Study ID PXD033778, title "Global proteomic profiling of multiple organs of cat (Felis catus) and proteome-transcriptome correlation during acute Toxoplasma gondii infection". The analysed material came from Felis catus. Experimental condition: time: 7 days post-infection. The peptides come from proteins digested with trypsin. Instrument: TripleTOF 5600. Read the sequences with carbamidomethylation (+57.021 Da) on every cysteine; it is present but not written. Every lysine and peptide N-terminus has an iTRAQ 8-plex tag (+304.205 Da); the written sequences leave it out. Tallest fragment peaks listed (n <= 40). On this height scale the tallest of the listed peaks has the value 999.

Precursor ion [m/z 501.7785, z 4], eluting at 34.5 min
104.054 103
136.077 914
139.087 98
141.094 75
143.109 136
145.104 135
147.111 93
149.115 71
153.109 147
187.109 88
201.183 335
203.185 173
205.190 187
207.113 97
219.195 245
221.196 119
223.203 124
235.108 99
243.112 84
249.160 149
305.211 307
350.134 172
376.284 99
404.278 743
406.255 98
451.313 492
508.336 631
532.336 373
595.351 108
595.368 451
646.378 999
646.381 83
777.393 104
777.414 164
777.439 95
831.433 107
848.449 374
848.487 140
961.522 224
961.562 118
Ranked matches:
* VQNMALYADVSGK | 99%
Modifications: only the fixed ones
Chemical formula: C74[13C]14H146N22[15N]2O26S
Explained intensity: 58%
Bonds covered: 9 of 12
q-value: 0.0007
From protein: Translocon-associated protein subunit delta (SSR4, A0ABI7VS97)
Protein's organism: Felis catus
Measured neutral mass: 2003.085 Da
Order not fixed by the main ion series: Y7-V10
Peak annotations: 104.05 imm. M, 136.08 imm. Y, 207.11 YA-CO internal, 235.11 YA internal, 305.21 cleaved tag, 350.13 YAD internal, 376.28 a1, 404.28 b1, 451.31 y1, 508.34 y2, 532.34 b2, 595.37 y3, 646.38 b3, 777.41 b4, 831.43 b5-NH3, 848.45 b5, 961.52 b6